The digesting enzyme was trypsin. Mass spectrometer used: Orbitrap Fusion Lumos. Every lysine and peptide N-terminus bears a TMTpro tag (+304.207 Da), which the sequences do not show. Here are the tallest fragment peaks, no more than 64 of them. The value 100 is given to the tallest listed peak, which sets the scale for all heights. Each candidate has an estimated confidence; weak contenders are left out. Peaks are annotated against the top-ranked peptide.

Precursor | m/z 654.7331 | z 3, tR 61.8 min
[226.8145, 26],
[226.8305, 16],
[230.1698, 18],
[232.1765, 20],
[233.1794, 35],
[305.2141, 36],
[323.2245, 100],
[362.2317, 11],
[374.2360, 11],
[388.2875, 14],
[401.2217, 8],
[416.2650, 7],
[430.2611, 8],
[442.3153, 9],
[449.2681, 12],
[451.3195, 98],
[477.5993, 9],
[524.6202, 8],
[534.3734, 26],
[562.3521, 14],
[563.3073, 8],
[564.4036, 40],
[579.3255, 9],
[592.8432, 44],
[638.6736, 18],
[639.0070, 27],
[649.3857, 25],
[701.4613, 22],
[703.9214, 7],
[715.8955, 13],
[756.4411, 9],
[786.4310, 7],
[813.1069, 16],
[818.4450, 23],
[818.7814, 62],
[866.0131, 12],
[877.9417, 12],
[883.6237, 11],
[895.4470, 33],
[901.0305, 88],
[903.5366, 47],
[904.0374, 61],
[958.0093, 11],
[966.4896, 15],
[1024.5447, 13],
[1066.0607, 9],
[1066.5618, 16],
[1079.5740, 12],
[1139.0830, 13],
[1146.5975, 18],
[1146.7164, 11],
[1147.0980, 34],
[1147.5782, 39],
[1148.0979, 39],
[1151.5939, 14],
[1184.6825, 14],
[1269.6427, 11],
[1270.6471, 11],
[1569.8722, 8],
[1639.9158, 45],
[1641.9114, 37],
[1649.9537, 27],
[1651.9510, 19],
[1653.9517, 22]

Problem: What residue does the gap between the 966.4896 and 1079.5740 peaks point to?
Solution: Gap of 113.0844 observed, consistent with residue mass 113.0841 for leucine or isoleucine (L/I).

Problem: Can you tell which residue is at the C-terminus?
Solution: K, that is, lysine.

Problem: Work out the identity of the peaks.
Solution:
451.3195 y1
883.6237 y2
442.3153 y2^2+
534.3734 y4^2+
362.2317 b1
449.2681 b2
562.3521 b3
649.3857 b4
895.4470 b6
966.4896 b7
1079.5740 b8
756.4411 b9^2+
305.2141 tag ion

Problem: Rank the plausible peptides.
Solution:
1. GSLSMDAIKK (0.99)

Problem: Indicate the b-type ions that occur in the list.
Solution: b1, b2, b3, b4, b6, b7, b8 and b9.

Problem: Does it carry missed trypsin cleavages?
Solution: The enzyme failed to cut after K9, giving a count of 1.